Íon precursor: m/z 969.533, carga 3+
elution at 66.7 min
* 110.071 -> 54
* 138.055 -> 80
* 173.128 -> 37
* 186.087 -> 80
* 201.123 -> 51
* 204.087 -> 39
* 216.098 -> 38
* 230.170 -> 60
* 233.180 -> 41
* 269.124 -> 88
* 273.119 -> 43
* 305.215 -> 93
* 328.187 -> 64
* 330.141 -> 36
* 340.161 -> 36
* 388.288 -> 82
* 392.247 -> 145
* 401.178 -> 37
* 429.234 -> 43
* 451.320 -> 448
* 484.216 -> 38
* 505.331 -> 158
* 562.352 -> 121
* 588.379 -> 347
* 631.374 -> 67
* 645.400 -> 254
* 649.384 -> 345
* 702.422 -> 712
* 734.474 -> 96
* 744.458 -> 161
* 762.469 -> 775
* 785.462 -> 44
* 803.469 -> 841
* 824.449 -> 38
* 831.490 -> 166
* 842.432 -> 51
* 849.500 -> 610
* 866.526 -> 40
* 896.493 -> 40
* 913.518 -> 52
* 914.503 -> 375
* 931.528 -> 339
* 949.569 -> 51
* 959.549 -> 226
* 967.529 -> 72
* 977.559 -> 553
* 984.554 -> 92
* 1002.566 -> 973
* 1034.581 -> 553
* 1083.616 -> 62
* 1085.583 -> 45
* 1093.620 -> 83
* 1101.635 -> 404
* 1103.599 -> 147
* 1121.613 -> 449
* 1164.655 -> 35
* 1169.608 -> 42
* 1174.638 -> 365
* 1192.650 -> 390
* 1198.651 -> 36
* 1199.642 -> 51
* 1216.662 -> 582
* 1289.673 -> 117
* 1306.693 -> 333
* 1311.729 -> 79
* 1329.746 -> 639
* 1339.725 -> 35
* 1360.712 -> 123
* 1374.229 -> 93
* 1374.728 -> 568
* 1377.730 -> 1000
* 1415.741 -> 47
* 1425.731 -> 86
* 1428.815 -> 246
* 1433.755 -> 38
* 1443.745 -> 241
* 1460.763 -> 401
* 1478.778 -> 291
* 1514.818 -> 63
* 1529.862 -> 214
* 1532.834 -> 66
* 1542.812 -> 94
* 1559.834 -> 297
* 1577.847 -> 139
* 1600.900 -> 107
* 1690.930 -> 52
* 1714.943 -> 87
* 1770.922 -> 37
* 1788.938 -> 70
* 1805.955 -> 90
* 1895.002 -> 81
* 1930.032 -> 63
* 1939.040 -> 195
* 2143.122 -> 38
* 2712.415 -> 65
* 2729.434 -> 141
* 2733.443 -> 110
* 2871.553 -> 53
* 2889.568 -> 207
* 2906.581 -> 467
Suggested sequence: [TMTpro]-SLGSLSQGSANATVLDVAQTGGHK[TMTpro] - firm
Monoisotopic mass: 2905.5754 Da
Cleavages seen: 23 of 23
From protein: Rap guanine nucleotide exchange factor 2 (Rapgef2, F1M386)
Protein positions: 930-953
Protein's organism: Rattus norvegicus
Neutral mass: 2905.577 Da
Residues the ladder does not order: none
Explained peaks:
451.320	y1+
588.379	y2+
645.400	y3+
702.422	y4+
803.469	y5+
931.528	y6+
1002.566	y7+
1101.635	y8+
1216.662	y9+
1329.746	y10+
1428.815	y11+
1529.862	y12+
1600.900	y13+
1714.943	y14+
1930.032	y17+
392.247	b1+
505.331	b2+
562.352	b3+
649.384	b4+
762.469	b5+
849.500	b6+
977.559	b7+
1034.581	b8+
1121.613	b9+
1192.650	b10+
1306.693	b11+
1377.730	b12+
1478.778	b13+
1577.847	b14+
1690.930	b15+
1805.955	b16+
785.462	y5-H2O+
913.518	y6-H2O+
914.503	y6-NH3+
984.554	y7-H2O+
1083.616	y8-H2O+
1198.651	y9-H2O+
1199.642	y9-NH3+
1311.729	y10-H2O+
631.374	b4-H2O+
744.458	b5-H2O+
831.490	b6-H2O+
959.549	b7-H2O+
1103.599	b9-H2O+
1174.638	b10-H2O+
1289.673	b11-NH3+
1360.712	b12-NH3+
1460.763	b13-H2O+
1559.834	b14-H2O+
1788.938	b16-NH3+
734.474	a5+
949.569	a7+
1093.620	a9+
1164.655	a10+
2906.581	prec+
173.128	int. SL-CO
186.087	int. QG
201.123	int. SL
216.098	int. SQ
273.119	int. SQG
328.187	int. VLD
330.141	int. GSAN
429.234	int. TVLD
110.071	imm(H)
305.215	whole tag

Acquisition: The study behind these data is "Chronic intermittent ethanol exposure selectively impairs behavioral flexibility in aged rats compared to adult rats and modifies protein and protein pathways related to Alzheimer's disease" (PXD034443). Biological source: Rattus norvegicus. Sample conditions: material: hippocampus; time: aged (70 weeks old at start); tmt mix: ethanol gavage and water gavage rats; fraction: 7. The digest was prepared with trypsin. Mass spectrometer: Q Exactive HF.